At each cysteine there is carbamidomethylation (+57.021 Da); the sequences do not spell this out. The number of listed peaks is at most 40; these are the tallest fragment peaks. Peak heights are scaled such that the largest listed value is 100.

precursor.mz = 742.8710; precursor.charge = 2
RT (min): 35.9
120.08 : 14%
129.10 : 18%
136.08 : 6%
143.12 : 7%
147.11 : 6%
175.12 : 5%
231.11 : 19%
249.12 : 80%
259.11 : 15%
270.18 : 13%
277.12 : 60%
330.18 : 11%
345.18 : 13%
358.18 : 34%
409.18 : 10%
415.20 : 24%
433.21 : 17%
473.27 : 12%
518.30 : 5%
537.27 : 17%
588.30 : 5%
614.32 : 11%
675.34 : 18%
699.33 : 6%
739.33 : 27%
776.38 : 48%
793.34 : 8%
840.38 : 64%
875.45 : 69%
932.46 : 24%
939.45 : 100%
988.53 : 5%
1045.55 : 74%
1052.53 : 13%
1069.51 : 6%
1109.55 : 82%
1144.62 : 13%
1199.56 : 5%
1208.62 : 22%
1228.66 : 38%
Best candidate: EFVGIVTSDKM[Oxidation]DK (0.90); EFVGLVTSDKM[Oxidation]DK (0.05)
The I/L forms fit the peaks equally well.
Formula: C64H105N15O23S | Error: +3.1 ppm | Intensity explained: 84% | Bond coverage: 9 of 12 | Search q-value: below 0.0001 | Order not shown by the fragments: E1-F2, S8-D9, M11-D12
Identified fragments (best match):
147.11: y1
409.18: y3
537.27: y4
739.33: y6
840.38: y7
939.45: y8
1052.53: y9
1109.55: y10
1208.62: y11
277.12: b2
433.21: b4
129.10: y1-H2O
473.27: y4-CH4SO
588.30: y5-CH4SO
675.34: y6-CH4SO
776.38: y7-CH4SO
875.45: y8-CH4SO
988.53: y9-CH4SO
1045.55: y10-CH4SO
1144.62: y11-CH4SO
259.11: b2-H2O
358.18: b3-H2O
415.20: b4-H2O
249.12: a2
270.18: internal-VGI
120.08: F immonium

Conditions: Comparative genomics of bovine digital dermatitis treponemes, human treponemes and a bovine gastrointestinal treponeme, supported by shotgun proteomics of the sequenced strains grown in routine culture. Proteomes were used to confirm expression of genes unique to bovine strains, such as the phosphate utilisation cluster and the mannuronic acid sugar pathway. The sample: organism: Treponema phagedenis; material: cell pellet. The sample was digested using trypsin. Instrument for these spectra: Q Exactive.